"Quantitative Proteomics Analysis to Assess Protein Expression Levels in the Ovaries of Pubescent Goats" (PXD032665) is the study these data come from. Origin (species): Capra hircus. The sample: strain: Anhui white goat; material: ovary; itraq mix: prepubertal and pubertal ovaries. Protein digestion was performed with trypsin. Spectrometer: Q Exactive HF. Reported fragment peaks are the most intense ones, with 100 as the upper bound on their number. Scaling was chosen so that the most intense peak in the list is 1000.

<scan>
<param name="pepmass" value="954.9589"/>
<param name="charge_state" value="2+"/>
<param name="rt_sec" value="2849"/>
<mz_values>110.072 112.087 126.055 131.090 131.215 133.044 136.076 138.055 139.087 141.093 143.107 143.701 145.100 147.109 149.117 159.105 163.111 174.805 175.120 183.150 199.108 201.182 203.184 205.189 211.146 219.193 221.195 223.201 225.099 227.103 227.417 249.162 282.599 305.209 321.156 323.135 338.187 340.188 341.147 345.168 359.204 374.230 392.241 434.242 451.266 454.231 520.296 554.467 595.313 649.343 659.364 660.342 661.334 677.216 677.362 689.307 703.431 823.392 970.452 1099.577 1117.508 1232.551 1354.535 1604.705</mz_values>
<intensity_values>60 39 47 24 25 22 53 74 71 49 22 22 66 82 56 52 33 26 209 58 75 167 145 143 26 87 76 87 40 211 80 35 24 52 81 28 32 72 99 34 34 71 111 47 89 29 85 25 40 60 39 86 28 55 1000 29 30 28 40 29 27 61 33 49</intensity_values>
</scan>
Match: [iTRAQ8plex]-SQEC[Propionamide]FFDPELYR (highly likely)
Calculated mass: 1907.9031 Da
Mass error: +0.1 ppm
Cleavages seen: 10 of 11
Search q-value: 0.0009
Precursor neutral mass: 1907.903 Da
What each peak is:
imm R-17	112.09
imm Y	136.08
y1	175.12
internal PE-28	199.11
internal PE	227.10
intact tag	305.21
y2-17	321.16
y2	338.19
internal PEL	340.19
b1	392.24
y3-17	434.24
y3	451.27
b2	520.30
b3	649.34
y5-18	659.36
y5-17	660.34
y5	677.36
b4	823.39
b5	970.45
b6	1117.51
b7	1232.55